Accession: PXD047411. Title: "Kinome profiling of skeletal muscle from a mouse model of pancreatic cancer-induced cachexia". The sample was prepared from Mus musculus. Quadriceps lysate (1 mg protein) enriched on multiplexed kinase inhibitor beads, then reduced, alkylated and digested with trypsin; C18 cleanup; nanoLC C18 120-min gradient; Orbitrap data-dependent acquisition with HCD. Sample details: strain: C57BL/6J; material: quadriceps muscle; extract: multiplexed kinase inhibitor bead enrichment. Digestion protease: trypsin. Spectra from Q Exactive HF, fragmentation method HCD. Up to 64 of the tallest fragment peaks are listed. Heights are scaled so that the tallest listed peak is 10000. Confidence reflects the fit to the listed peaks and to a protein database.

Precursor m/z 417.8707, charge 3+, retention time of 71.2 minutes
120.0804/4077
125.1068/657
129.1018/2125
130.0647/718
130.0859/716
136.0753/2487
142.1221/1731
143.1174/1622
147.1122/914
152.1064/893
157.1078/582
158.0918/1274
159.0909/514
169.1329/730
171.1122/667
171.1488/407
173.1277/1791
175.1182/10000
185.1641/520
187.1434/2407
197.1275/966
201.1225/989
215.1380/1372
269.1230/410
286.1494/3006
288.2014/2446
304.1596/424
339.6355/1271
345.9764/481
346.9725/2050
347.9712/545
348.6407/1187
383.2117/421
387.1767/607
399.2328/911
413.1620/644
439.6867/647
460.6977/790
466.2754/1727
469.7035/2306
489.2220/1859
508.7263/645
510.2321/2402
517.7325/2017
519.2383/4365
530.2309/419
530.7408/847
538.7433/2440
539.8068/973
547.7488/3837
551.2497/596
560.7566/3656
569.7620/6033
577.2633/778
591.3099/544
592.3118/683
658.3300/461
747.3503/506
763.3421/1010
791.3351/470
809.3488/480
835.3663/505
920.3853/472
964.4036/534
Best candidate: LTVIEPAWER with a calcium ion in place of two protons (+37.947 Da) (unlocalised)
Posterior probability: 0.90
Taxon: Mus musculus
What each peak is:
157.1078 → y1-H2O
158.0918 → y1-NH3
159.0909 → imm. W
173.1277 → int. TV-CO
175.1182 → y1
187.1434 → a2
197.1275 → b2-H2O
201.1225 → int. TV
215.1380 → b2
286.1494 → y2-H2O
304.1596 → y2
413.1620 → y6^2
460.6977 → y7-H2O^2
469.7035 → y7^2
510.2321 → y8-H2O^2
519.2383 → y8^2
560.7566 → y9-H2O^2
569.7620 → y9^2
658.3300 → y5
920.3853 → y7-H2O